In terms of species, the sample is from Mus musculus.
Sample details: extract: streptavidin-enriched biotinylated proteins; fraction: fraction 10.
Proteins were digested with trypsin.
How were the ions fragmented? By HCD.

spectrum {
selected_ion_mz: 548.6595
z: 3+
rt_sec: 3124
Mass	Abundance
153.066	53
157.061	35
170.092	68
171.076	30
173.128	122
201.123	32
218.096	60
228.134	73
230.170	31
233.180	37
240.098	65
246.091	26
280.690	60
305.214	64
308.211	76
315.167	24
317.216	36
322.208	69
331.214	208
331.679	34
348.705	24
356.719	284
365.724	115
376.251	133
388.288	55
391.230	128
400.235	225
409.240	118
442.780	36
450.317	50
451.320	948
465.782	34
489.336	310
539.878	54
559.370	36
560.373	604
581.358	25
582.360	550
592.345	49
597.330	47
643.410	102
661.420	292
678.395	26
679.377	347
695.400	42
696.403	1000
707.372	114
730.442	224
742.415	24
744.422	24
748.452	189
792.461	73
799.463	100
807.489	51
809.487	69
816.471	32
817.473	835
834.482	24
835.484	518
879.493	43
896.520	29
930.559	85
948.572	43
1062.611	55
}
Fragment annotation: 451.320 is y1; 582.360 is y2; 696.403 is y3; 348.705 is y3^2+; 809.487 is y4; 896.520 is y5; 376.251 is b1; 489.336 is b2; 560.373 is b3; 661.420 is b4; 748.452 is b5; 835.484 is b6; 948.572 is b7; 1062.611 is b8; 678.395 is y3-H2O; 679.377 is y3-NH3; 792.461 is y4-NH3; 879.493 is y5-NH3; 643.410 is b4-H2O; 730.442 is b5-H2O; 817.473 is b6-H2O; 930.559 is b7-H2O; 807.489 is a6; 173.128 is internal SI-CO; 201.123 is internal SI; 218.096 is internal NM-CO; 228.134 is internal IN; 246.091 is internal NM; 315.167 is internal SIN; 305.214 is intact tag
Top hit: [TMTpro]-ALATSSINMK[TMTpro] [99%]
Calculated mass: 1642.9573 Da
Mass error: -0.4 ppm
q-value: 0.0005
Taxon: Mus musculus
Neutral mass: 1642.957 Da
Order not fixed by the main ion series: none